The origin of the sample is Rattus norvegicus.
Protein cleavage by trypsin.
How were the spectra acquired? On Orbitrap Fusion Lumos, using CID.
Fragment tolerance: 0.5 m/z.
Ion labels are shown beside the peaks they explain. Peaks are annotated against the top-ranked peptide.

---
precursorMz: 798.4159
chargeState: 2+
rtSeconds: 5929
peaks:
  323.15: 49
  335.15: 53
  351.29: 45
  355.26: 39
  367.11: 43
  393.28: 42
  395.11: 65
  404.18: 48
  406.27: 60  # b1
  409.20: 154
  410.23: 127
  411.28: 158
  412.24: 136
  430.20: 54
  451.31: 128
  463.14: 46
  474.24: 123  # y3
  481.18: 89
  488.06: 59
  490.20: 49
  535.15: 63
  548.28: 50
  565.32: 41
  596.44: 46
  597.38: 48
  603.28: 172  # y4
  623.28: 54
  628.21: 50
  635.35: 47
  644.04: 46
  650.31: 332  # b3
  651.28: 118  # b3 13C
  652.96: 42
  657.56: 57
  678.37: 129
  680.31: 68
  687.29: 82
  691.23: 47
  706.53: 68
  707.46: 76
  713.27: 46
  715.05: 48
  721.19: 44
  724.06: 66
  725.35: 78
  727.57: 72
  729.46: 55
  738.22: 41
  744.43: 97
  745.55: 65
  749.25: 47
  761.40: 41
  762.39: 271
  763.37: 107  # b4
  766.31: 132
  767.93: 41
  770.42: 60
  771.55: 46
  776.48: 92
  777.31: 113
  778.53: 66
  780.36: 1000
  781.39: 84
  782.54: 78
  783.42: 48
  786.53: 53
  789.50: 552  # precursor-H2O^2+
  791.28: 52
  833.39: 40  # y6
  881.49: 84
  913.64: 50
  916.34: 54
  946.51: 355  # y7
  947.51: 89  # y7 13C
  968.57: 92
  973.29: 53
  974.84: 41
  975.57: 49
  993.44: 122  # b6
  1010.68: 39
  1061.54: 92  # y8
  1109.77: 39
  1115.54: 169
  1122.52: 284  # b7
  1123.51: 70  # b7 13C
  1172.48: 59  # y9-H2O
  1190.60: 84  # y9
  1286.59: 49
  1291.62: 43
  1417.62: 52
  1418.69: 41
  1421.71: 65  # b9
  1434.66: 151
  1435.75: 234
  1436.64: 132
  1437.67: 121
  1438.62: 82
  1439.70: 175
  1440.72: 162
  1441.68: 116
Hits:
1) [+304.2071]-TEDLTEEWLR	0.99
Error: +0.6 ppm; Matched intensity: 27%; Organism: Rattus norvegicus